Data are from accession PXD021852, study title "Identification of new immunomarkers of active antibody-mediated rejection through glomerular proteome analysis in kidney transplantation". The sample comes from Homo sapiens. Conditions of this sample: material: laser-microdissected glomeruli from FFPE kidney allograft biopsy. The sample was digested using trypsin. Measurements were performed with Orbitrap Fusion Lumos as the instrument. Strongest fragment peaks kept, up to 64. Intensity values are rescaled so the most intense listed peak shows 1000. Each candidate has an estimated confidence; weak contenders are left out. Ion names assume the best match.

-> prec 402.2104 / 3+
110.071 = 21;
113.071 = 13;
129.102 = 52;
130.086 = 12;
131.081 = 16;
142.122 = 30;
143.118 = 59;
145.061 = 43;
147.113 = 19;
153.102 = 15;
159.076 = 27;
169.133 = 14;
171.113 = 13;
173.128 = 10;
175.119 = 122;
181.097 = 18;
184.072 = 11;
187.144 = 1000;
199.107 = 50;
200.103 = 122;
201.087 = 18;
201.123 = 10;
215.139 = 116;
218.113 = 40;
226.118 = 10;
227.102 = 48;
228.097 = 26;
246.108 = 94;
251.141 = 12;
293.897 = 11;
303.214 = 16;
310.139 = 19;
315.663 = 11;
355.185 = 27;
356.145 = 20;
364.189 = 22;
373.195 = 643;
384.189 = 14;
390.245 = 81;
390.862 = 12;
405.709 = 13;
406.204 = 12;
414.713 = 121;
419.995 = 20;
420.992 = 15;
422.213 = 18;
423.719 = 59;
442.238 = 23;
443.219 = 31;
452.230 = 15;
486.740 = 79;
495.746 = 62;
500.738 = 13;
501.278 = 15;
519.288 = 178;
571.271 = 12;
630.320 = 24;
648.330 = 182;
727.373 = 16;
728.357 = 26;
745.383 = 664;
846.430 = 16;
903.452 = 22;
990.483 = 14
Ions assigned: 131.081: GT-CO internal, 145.061: SG internal, 159.076: GT internal, 171.113: TP-CO internal, 173.128: LS-CO internal, 175.119: y1, 181.097: TP-H2O internal, 187.144: a2, 199.107: TP internal, 201.123: LS internal, 215.139: b2, 227.102: PE internal, 228.097: SGT-H2O internal, 246.108: SGT internal, 251.141: y4-H2O++, 303.214: y2, 315.663: y5-H2O++, 356.145: PEE internal, 364.189: y6-H2O++, 373.195: y6++, 390.245: y3, 414.713: y7-H2O++, 423.719: y7++, 443.219: y8-H2O++, 452.230: y8++, 486.740: y9-H2O++, 495.746: y9++, 501.278: y4-H2O, 519.288: y4, 571.271: PEESK internal, 630.320: y5-H2O, 648.330: y5, 727.373: y6-H2O, 728.357: y6-NH3, 745.383: y6, 846.430: y7, 903.452: y8, 990.483: y9
Best hit: TLSGTPEESKR
Certainty: very high
Mass error: -0.1 ppm | Bond coverage: 9 of 10 | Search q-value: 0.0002 | From protein: Isoform 4 of Collagen alpha-3(VI) chain (COL6A3, P12111-4) | Protein positions: 219-229 | Species: Homo sapiens